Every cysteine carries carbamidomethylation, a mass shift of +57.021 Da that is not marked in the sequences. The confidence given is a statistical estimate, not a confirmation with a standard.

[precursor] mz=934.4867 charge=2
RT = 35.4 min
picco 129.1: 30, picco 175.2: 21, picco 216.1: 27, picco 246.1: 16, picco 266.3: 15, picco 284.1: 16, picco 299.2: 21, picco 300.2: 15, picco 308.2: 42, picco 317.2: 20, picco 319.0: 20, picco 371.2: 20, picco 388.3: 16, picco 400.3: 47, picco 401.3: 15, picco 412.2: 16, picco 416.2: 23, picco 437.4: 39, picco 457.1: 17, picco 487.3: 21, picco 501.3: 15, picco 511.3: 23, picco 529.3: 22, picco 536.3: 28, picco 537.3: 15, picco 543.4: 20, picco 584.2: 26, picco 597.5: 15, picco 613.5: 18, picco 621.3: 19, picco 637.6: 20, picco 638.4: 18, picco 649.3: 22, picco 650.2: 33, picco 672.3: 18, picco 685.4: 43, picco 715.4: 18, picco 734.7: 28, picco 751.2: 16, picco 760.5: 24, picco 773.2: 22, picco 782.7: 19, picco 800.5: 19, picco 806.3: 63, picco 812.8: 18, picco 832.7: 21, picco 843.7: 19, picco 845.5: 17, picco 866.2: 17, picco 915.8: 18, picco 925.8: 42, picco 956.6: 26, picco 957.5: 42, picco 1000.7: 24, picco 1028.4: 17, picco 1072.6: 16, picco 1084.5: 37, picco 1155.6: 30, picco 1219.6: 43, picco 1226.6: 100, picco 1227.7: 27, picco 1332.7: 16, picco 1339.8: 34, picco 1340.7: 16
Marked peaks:
246.1 → y2
400.3 → y4
487.3 → y5
957.5 → y9
1072.6 → y10
1219.6 → y11
1332.7 → y12
308.2 → b3
437.4 → b4
536.3 → b5
649.3 → b6
129.1 → y1-H2O
925.8 → parent-H2O(2+)
401.3 → y4+i
First choice: LGHEVLFDDRQASPGVK (0.99)
Calculated mass: 1866.9588 Da
Explained intensity: 26%
Bond coverage: 9 of 16
Species: Mycolicibacterium smegmatis
Neutral mass: 1866.959 Da

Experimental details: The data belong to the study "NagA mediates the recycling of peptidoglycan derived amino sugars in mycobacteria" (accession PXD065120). The sample is from Mycolicibacterium smegmatis. Recorded for this sample: material: whole cells; medium: Middlebrook 7H9; time: mid-exponential phase (OD600 0.8); genotype: wild type. Proteolytic enzyme: trypsin. Mass spectrometer used: Orbitrap Fusion. Fragment tolerance: 0.5 m/z.